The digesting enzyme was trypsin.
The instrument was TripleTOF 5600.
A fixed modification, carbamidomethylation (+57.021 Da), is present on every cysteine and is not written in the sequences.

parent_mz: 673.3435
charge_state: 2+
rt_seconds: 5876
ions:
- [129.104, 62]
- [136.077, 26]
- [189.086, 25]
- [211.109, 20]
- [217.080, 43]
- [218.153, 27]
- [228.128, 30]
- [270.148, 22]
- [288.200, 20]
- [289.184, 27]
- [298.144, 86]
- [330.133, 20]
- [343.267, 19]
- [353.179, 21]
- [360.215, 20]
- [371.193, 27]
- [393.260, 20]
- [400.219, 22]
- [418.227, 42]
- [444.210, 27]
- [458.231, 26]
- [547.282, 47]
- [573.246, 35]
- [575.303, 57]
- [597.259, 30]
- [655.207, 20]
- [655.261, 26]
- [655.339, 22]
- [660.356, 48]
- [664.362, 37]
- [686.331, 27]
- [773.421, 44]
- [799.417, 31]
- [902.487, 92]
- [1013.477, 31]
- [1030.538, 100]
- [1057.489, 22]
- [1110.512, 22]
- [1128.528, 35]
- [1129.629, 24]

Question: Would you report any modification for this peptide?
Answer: Nope.

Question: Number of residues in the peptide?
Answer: Residue count: 12.

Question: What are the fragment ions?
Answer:
1030.538 y9
902.487 y8
298.144 b3-H2O
660.356 y6
547.282 y5
217.080 b2
418.227 y4
573.246 b5
1128.528 b10
799.417 b7
686.331 b6
218.153 y2
289.184 y3
371.193 int(QEL)
444.210 b4
189.086 a2
1129.629 y10
1057.489 b9
400.219 y4-H2O
1110.512 b10-H2O
353.179 int(QEL-H2O)

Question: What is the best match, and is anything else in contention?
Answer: DTVQELLEEAKA
Conf.: very strong

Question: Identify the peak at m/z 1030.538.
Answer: m/z 1030.538 is identified as y9, representing the last 9 residues (QELLEEAKA), charge 1+.

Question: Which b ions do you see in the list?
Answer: b2, b4, b5, b6, b7, b9 and b10.

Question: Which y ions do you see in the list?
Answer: y2, y3, y4, y5, y6, y8, y9 and y10.

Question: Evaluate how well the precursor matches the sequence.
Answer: Calculated m/z 673.3459 implies an error of -3.6 ppm.